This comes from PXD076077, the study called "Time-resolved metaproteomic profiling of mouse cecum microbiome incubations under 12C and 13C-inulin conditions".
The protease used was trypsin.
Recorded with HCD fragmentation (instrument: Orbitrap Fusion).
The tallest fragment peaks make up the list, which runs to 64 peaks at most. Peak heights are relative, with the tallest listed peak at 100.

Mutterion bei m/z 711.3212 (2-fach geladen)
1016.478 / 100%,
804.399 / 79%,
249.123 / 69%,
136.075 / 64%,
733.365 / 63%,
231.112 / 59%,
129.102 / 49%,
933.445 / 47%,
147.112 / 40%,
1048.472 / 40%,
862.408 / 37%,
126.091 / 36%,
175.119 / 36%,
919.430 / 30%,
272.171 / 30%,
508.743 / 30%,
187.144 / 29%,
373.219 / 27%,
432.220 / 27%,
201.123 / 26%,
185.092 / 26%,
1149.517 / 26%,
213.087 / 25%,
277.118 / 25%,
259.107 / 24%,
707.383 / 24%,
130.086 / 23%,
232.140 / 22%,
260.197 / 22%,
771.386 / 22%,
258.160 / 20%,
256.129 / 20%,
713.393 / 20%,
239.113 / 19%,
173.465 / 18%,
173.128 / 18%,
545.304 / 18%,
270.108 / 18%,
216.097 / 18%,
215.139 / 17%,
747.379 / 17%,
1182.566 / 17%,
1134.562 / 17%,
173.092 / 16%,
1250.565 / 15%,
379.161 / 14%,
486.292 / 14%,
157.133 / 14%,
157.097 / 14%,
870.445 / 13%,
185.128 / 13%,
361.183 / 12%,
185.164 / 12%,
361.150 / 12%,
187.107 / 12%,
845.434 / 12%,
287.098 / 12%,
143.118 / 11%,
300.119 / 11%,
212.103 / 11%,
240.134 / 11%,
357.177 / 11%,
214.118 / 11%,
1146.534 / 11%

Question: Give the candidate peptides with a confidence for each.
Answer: EFEPDGPNYTPR (prob. 99%)

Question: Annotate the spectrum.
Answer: y1 175.119 | y2 272.171 | y3 373.219 | y6 747.379 | y7 804.399 | y8 919.430 | y9 1016.478 | y9^2 508.743 | b2 277.118 | b2-H2O 259.107 | a2 249.123 | int(PDG) 270.108 | int(NYT-H2O) 361.150 | int(NYT) 379.161 | immonium Y 136.075

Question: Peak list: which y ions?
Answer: y1, y2, y3, y6, y7, y8 and y9.

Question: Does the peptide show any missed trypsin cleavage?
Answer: None.